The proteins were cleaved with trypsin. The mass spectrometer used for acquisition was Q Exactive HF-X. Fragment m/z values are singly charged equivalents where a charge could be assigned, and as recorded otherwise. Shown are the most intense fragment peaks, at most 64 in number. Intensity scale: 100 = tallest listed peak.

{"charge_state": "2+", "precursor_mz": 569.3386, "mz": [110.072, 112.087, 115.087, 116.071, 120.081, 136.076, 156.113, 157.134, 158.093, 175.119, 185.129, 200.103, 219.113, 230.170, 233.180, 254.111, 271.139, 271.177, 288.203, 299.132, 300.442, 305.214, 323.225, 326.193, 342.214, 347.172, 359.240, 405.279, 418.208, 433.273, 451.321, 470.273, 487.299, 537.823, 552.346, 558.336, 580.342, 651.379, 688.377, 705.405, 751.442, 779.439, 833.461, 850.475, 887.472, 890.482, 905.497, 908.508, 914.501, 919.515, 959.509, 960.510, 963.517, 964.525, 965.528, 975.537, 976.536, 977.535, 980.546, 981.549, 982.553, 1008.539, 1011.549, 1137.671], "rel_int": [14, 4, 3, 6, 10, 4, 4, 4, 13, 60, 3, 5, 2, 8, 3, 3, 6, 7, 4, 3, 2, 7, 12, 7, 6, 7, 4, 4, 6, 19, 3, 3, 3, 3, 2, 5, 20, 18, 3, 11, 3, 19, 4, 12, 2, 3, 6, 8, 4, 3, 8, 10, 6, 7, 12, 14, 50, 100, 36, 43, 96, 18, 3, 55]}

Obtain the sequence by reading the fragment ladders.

The precursor has m/z 569.3386 and charge 2+, which gives a neutral mass of 1136.663 Da.

y ladder (C-terminus first), start = water + proton (19.018):
y1 175.119: +156.101 = R
y2 288.203: +113.084 = L/I
y3 359.240: +71.037 = A
y4 487.299: +128.059 = Q
y5 558.336: +71.037 = A
y6 705.405: +147.069 = F
From the last y ion to the intact peptide (MH+): 432.26 = Q with the terminal +304.21

Beginning at a proton (1.007), read the b ions from the N-terminus:
b1 433.273: +432.266 = Q with the terminal +304.21
b2 580.342: +147.069 = F
b3 651.379: +71.037 = A
b4 779.439: +128.060 = Q
b5 850.475: +71.036 = A
Delta (MH+ - H2O - last b): 269.18 = a gap that could be L/I + R

The match is [TMTpro]-QFAQALR (calculated mass 1136.663 Da). The mass differences alone cannot distinguish L from I.

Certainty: 0.99
Annotation: y1 = 175.119, y2 = 288.203, y3 = 359.240, y4 = 487.299, y5 = 558.336, y6 = 705.405, b1 = 433.273, b2 = 580.342, b3 = 651.379, b4 = 779.439, b5 = 850.475, y1-NH3 = 158.093, y2-NH3 = 271.177, y3-NH3 = 342.214, y4-NH3 = 470.273, y6-NH3 = 688.377, a1 = 405.279, a2 = 552.346, a4 = 751.442, prec = 1137.671, int AQA = 271.139, int FAQ = 347.172, int FAQA = 418.208, R-NH3 immonium = 112.087, F immonium = 120.081, whole tag = 305.214